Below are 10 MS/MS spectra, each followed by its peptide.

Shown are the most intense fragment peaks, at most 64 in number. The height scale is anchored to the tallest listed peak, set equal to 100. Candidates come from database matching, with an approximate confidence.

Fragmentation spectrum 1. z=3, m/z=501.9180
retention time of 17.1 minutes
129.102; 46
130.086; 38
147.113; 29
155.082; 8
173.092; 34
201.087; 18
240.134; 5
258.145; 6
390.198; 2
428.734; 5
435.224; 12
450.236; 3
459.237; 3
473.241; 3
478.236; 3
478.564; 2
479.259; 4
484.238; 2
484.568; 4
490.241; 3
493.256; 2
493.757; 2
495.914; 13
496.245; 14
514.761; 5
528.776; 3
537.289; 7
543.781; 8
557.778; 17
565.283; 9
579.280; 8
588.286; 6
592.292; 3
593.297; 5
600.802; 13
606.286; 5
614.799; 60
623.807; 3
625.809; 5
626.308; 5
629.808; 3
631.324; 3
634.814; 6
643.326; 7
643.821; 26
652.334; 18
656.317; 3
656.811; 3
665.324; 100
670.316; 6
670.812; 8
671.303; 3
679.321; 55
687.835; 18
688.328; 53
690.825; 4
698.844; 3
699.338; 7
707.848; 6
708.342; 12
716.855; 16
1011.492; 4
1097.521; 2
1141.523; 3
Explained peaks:
614.80,b10^2
679.32,b11^2
129.10,y1-H2O
130.09,y1-NH3
173.09,a2
147.11,y1
643.82,y10-NH3^2
201.09,b2
652.33,y10^2
557.78,b9^2
716.86,y11^2
496.25,parent-NH3^3
495.91,parent-H2O^3
435.22,y10^3
708.34,y11-NH3^2
670.81,b11-NH3^2
643.33,y10-H2O^2
537.29,y8^2
670.32,b11-H2O^2
707.85,y11-H2O^2
258.15,y2-H2O
606.29,b10-NH3^2
428.73,b7^2
593.30,y9-NH3^2
478.24,y11^3
450.24,y7-H2O^2
528.78,y8-NH3^2
459.24,y7^2
493.76,b8^2 M+1
493.26,b8^2
390.20,y3
1097.52,b9-NH3
Peptide call: AETERLREENEK 99%

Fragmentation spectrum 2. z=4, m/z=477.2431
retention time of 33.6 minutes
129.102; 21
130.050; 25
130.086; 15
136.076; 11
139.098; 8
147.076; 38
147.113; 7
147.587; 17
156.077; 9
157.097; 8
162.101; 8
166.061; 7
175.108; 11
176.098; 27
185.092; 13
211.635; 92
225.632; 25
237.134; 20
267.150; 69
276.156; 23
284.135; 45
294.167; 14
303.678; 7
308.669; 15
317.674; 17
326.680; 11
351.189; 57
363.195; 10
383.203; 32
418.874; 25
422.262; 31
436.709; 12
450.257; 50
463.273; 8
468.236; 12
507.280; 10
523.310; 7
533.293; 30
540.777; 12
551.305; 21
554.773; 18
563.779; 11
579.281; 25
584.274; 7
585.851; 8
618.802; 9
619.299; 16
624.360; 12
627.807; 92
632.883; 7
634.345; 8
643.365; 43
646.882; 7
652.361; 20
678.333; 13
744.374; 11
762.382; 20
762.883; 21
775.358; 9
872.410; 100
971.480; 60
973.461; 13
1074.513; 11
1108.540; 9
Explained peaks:
627.81,y11^2
267.15,b5-H2O^2
351.19,b3
450.26,b4
284.14,y2
147.08,y1
383.20,y3
422.26,a4
533.29,b5-H2O
176.10,b3^2
579.28,y10^2
225.63,b4^2
418.87,y11^3
130.05,y1-NH3
276.16,b5^2
762.88,b14^2 M+1
129.10,GV-CO internal
551.31,b5
762.38,b14^2
237.13,VH internal
147.59,b2^2
317.67,b6-H2O^2
619.30,y11-NH3^2
294.17,b2
185.09,PS internal
678.33,y12^2
326.68,b6^2
618.80,y11-H2O^2
157.10,GV internal
634.35,b6-H2O
523.31,a5
Peptide call: RHGVTTPSDRISTDVHQ 99%

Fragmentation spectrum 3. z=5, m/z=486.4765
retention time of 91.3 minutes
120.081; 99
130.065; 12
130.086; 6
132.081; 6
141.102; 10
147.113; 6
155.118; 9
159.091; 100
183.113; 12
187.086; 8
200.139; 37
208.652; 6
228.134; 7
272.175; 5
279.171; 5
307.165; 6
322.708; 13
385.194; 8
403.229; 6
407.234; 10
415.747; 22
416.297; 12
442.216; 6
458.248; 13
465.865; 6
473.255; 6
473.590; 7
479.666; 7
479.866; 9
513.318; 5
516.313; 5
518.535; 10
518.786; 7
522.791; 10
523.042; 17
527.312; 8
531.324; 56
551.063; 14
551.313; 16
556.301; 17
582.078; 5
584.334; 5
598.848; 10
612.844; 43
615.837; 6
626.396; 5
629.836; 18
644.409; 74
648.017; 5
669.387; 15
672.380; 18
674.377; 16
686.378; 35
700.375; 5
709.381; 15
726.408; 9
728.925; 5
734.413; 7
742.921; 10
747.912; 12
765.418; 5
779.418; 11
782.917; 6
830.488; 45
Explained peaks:
159.09,imm. W
120.08,imm. F
644.41,y5
531.32,y4
830.49,y6
200.14,a2
415.75,y6^2
322.71,y5^2
416.30,y3
407.23,y6-NH3^2
726.41,b13^2
228.13,b2
734.41,y18^3
147.11,y1
130.09,y1-NH3
208.65,y3^2
626.40,y5-H2O
513.32,y4-H2O
Peptide call: NLLQRTGRIVENGFWIDRIK 90%

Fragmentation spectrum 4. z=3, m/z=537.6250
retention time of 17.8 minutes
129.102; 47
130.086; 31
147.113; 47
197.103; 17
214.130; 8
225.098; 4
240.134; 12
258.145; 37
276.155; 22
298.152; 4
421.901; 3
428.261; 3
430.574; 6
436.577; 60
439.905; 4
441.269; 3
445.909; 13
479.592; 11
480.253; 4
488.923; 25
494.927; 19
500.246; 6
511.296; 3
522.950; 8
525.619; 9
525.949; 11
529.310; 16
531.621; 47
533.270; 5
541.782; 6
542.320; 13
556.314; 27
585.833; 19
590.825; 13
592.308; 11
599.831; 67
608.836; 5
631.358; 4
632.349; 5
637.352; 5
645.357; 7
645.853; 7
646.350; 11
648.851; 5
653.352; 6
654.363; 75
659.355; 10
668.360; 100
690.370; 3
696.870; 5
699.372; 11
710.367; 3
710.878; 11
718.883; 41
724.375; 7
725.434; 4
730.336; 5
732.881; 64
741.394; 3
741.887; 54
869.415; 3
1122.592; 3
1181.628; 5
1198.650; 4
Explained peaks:
668.36,b12^2
599.83,b11^2
732.88,b13^2
129.10,y1-H2O
147.11,y1
531.62,parent-H2O^3
258.15,y2-H2O
130.09,y1-NH3
556.31,b10^2
276.16,y2
197.10,b2-NH3
529.31,b5
590.83,b11-H2O^2
699.37,y12^2
592.31,y10^2
659.36,b12-H2O^2
214.13,b2
724.38,b13-NH3^2
500.25,y4
541.78,y9^2
1181.63,b11-NH3
730.34,y6
533.27,y9-NH3^2
648.85,y11^2
298.15,b3-NH3
725.43,b7
225.10,SH internal
1198.65,b11
869.42,y7-NH3
441.27,b8^2
428.26,b4
690.37,y12-H2O^2
511.30,b5-H2O
Peptide call: GRTITPVRTESHEK 99%

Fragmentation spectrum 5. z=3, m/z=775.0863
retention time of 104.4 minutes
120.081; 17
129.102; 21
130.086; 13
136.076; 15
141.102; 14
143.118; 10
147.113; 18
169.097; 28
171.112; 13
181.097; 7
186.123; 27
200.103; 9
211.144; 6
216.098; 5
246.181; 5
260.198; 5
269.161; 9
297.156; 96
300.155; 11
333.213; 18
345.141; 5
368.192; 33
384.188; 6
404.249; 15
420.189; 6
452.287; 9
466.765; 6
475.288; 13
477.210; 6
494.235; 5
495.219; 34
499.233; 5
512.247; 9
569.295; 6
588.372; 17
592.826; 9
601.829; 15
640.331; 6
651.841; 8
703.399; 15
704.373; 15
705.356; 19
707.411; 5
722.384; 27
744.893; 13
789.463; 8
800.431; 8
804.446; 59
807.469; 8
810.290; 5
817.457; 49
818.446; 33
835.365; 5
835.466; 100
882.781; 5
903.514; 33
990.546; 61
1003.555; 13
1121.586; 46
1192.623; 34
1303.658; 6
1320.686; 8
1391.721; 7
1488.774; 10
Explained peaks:
835.47,b8
297.16,b3
990.55,y10
804.45,y8
817.46,b8-H2O
1121.59,y11
1192.62,y12
495.22,b5-NH3
368.19,PAQA internal
903.51,y9
818.45,b8-NH3
169.10,PA internal
722.38,b7
129.10,y1-H2O
705.36,b7-NH3
333.21,y3
147.11,y1
588.37,y6
703.40,y7
704.37,b7-H2O
404.25,y4
141.10,PA-CO internal
130.09,y1-NH3
744.89,y15^2
475.29,y5
1003.56,b10
300.16,DLA internal
1488.77,y15
512.25,b5
269.16,a3
200.10,AQ internal
651.84,y13-H2O^2
807.47,a8
1320.69,y13
1391.72,y14
211.14,PL internal
384.19,PANT internal
1303.66,y13-NH3
246.18,y2
494.24,b5-H2O
499.23,PAQAM internal
216.10,NT internal
Peptide call: QPANTPLIPAQAMSVTDLAASVK 99%

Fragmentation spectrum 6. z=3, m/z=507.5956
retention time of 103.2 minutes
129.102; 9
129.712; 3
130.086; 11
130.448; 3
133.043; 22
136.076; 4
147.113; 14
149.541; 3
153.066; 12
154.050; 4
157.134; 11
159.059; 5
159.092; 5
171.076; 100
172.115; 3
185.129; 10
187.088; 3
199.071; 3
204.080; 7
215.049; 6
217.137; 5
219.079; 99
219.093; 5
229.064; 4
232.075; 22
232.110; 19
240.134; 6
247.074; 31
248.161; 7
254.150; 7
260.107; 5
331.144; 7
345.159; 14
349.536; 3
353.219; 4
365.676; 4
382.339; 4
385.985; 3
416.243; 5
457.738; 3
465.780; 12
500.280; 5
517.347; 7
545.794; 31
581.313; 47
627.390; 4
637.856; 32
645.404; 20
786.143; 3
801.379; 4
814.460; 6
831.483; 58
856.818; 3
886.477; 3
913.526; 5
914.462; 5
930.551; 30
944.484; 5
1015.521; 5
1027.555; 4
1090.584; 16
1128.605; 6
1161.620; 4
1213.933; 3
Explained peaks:
219.08,a2
831.48,y6
581.31,y9^2
637.86,y10^2
545.79,y8^2
247.07,b2
930.55,y7
133.04,imm. C(cam)
232.08,AC[Carbamidomethyl] internal
645.40,y5
232.11,C[Carbamidomethyl]V-CO internal
1090.58,y8
147.11,y1
345.16,LAC[Carbamidomethyl] internal
465.78,y7^2
157.13,LA-CO internal
130.09,y1-NH3
185.13,LA internal
129.10,y1-H2O
248.16,y2
331.14,AC[Carbamidomethyl]V internal
204.08,AC[Carbamidomethyl]-CO internal
517.35,y4
814.46,y6-NH3
416.24,y6^2
260.11,C[Carbamidomethyl]V internal
159.09,imm. W
913.53,y7-NH3
627.39,y5-H2O
229.06,b2-H2O
1161.62,y9
Peptide call: DMLAC[Carbamidomethyl]VWQRLTK 99%

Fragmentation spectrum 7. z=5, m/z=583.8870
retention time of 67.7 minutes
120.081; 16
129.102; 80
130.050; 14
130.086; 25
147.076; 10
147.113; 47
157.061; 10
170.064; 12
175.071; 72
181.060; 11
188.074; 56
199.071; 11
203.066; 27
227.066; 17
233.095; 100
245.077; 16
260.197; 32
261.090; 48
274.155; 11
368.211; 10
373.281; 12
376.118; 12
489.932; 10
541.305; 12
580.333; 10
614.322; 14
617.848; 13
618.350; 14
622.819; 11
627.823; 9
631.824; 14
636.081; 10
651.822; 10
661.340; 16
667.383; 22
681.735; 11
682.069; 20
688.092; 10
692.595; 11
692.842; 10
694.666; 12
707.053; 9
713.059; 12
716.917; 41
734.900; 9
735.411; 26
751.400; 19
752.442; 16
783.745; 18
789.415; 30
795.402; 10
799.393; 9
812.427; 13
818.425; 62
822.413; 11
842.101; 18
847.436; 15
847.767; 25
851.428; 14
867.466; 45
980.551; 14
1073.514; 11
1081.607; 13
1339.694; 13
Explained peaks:
233.10,a2
129.10,y1-H2O
175.07,SS internal
818.43,y21^3
261.09,b2
147.11,y1
867.47,y7
260.20,y2
789.42,y20^3
203.07,DS internal
735.41,y6-NH3
847.77,y22^3 M+1
130.09,y1-NH3
751.40,y19^3
227.07,ED-H2O internal
245.08,ED internal
661.34,y11-H2O^2
752.44,y6
847.44,y22^3
980.55,y8
1081.61,y9
1339.69,y11
376.12,b3
713.06,y18^3
541.31,y9^2
373.28,y3
157.06,SS-H2O internal
147.08,SS-CO internal
368.21,y6-NH3^2
489.93,y12^3
Peptide call: MEDSSNDEIRASIKEETLDQNHILK 99%

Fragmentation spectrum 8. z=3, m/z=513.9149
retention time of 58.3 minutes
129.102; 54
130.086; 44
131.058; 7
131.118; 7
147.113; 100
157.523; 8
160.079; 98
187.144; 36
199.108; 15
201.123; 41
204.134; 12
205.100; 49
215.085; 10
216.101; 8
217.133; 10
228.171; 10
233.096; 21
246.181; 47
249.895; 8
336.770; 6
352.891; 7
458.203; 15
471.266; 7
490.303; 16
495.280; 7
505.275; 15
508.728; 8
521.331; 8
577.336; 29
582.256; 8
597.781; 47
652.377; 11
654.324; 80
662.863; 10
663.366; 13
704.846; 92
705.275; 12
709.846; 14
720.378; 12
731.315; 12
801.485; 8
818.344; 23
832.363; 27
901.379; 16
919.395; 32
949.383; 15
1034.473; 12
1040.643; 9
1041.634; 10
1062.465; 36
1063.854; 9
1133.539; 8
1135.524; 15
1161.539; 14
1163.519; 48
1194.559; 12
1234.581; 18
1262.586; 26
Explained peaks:
147.11,y1
704.85,y12^2
654.32,y11^2
129.10,y1-H2O
205.10,a2
597.78,y10^2
246.18,y2
130.09,y1-NH3
577.34,y5
233.10,b2
490.30,y4
1194.56,y10
228.17,y2-H2O
215.09,b2-H2O
Peptide call: MTIC[Carbamidomethyl]DRADSPFVK 99%

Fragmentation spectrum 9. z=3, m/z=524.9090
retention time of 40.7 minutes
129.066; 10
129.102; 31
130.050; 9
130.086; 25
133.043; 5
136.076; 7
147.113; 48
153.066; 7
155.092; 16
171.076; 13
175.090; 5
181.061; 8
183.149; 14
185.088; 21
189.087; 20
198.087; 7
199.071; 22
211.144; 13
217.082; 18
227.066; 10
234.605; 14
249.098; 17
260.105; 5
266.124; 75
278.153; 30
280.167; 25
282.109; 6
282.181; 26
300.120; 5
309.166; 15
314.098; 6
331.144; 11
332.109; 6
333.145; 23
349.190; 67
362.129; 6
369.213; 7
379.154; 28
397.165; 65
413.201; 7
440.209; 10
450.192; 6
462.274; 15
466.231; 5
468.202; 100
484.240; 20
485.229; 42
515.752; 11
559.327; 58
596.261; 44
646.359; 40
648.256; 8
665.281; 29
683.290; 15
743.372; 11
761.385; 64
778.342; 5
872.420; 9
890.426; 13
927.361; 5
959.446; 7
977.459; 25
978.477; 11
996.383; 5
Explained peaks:
468.20,b4
266.12,b2
349.19,y3
397.17,b3
761.39,y7
559.33,y5
147.11,y1
596.26,b5
646.36,y6
129.10,y1-H2O
278.15,y2
665.28,b6-H2O
379.15,b3-H2O
282.18,PIA internal
977.46,y9
280.17,y5^2
130.09,y1-NH3
333.15,b6-H2O^2
199.07,SE-H2O internal
189.09,SE-CO internal
217.08,SE internal
249.10,b2-NH3
683.29,b6
462.27,y4
183.15,PI-CO internal
234.61,b4^2
890.43,y8
211.14,PI internal
331.14,QMA internal
743.37,y7-H2O
440.21,a4
872.42,y8-H2O
369.21,SPIA internal
959.45,y9-H2O
413.20,DSPI internal
332.11,SED internal
450.19,b4-H2O
314.10,SED-H2O internal
282.11,DSP-H2O internal
996.38,b9-H2O
300.12,DSP internal
927.36,b8
260.11,QM internal
Peptide call: HQMAQSEDSPIAMK 99%

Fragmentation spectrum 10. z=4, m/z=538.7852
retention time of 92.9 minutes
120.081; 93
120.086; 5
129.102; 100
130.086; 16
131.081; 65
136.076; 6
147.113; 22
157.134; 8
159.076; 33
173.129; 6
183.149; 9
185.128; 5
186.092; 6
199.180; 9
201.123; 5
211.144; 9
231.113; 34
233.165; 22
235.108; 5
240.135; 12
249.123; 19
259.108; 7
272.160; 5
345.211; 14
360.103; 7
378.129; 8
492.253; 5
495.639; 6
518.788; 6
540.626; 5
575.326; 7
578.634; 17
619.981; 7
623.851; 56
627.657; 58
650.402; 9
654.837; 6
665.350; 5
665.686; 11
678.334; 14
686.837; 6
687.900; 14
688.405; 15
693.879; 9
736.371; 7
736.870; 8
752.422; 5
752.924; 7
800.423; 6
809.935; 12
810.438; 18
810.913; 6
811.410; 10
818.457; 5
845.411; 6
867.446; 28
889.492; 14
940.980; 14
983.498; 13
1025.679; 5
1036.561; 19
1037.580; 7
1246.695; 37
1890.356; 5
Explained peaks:
129.10,y1-H2O
120.08,imm. F
131.08,a2
627.66,y15^3
623.85,y10^2
1246.70,y10
159.08,b2
867.45,y14^2
147.11,y1
1036.56,y8
810.44,y13^2 M+1
578.63,y14^3
130.09,y1-NH3
688.41,y11^2 M+1
345.21,y5^2
889.49,y7
687.90,y11^2
940.98,y15^2
809.94,y13^2
665.69,y16^3 M+1
211.14,PI internal
183.15,PI-CO internal
378.13,FDD internal
157.13,AI-CO internal
575.33,y9^2
360.10,DDE internal
752.92,y12^2 M+1
518.79,y8^2
665.35,y16^3
818.46,y6
272.16,b3
185.13,AI internal
752.42,y12^2
Peptide call: SAIFDDEKPIFAEIRC[Carbamidomethyl]IK 99%

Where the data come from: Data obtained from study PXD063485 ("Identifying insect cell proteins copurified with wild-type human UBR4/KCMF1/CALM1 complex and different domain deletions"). The specimen is from Trichoplusia ni. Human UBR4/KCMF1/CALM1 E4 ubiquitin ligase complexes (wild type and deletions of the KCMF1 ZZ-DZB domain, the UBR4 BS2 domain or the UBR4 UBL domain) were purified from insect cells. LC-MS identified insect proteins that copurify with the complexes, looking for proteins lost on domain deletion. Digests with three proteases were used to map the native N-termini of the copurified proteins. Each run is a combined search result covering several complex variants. Experimental condition: strain: High Five cells; material: purified recombinant human UBR4/KCMF1/CALM1 complex with copurified insect proteins; extract: HisTrap affinity and size-exclusion purification. The proteins were cleaved with trypsin. Fragment spectra were generated by HCD and measured on Orbitrap Exploris 480.